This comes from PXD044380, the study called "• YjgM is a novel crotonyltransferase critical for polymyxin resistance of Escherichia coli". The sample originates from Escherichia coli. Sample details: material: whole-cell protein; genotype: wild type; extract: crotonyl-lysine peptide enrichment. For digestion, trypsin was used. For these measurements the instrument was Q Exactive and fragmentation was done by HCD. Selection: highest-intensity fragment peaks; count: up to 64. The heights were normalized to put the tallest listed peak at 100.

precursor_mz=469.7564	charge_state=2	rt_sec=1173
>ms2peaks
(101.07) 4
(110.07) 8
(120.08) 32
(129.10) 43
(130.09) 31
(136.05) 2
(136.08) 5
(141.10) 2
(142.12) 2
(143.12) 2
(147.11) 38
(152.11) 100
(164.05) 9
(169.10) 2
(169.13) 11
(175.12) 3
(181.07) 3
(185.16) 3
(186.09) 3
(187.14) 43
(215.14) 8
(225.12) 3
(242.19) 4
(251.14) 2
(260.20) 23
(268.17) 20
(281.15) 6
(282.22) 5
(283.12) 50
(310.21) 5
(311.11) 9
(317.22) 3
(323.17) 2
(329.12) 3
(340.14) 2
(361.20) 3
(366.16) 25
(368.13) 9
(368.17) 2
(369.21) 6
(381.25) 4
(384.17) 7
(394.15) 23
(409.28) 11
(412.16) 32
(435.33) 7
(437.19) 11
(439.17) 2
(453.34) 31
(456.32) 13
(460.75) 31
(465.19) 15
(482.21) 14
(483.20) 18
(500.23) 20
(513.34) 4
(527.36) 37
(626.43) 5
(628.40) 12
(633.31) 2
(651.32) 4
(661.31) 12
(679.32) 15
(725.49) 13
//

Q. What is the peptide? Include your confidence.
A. TM(ox)YAK(cr)LK, probability 90%

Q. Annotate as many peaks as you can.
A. 129.10 = y1-H2O | 130.09 = y1-NH3 | 136.08 = immonium Y | 147.11 = y1 | 242.19 = y2-H2O | 260.20 = y2 | 381.25 = int. AK(cr)L | 456.32 = y3 | 460.75 = precursor-H2O(2+) | 527.36 = y4